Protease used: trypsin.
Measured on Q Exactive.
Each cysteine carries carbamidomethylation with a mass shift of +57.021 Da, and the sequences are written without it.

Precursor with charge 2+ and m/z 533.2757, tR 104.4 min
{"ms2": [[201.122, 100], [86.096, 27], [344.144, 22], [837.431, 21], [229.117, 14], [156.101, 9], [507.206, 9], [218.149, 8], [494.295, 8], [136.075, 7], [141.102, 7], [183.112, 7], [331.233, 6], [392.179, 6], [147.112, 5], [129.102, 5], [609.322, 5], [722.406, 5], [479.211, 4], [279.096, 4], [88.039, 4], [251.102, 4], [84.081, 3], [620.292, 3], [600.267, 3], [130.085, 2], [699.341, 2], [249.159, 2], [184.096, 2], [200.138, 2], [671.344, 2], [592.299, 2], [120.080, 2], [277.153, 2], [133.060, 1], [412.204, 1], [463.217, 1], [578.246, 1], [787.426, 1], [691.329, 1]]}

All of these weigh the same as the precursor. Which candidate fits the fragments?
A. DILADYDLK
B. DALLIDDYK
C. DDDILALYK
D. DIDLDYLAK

D - DIDLDYLAK. Matched b and y ions: 4 for A, 1 for B, 2 for C and 9 for D.

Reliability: 0.99
Fragment ions:
mz,ion
147.11,y1+
218.15,y2+
331.23,y3+
494.30,y4+
609.32,y5+
722.41,y6+
837.43,y7+
229.12,b2+
344.14,b3+
129.10,y1-H2O+
130.09,y1-NH3+
200.14,y2-H2O+
592.30,y5-NH3+
88.04,a1+
201.12,a2+
249.16,int. YL-CO
251.10,int. DY-CO
277.15,int. YL
279.10,int. DY
392.18,int. LDY
463.22,int. DYLA
507.21,int. DLDY
84.08,Imm-K-NH3
86.10,Imm-L/I
136.08,Imm-Y